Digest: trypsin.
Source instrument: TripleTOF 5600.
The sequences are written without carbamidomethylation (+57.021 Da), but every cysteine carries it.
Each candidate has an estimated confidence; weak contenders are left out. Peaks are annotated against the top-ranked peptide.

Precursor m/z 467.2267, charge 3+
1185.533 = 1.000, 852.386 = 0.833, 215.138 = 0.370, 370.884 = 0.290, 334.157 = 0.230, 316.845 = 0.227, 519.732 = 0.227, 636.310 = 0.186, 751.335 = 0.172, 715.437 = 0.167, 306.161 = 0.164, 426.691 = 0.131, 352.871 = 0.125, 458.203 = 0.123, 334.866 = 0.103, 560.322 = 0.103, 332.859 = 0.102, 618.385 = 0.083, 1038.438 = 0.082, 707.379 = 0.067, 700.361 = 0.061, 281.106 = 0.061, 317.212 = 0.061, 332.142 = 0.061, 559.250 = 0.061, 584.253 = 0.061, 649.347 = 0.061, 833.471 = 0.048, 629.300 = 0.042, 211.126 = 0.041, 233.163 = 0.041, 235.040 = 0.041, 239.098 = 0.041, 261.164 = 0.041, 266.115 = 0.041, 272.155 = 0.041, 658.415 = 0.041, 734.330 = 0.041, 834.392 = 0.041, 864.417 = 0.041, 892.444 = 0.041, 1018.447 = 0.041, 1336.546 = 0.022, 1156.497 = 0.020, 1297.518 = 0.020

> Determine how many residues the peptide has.
A total of 11 residues.

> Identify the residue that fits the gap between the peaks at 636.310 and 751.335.
Measured gap 115.025 versus residue mass 115.027: a match to aspartate (D).

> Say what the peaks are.
215.138 b2+, 426.691 y7++, 519.732 y8++, 584.253 y9-H2O++, 636.310 y5+, 649.347 b5+, 751.335 y6+, 834.392 y7-H2O+, 852.386 y7+, 1185.533 y9+

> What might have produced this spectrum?
1. TLFWTDSMKDR [almost certain]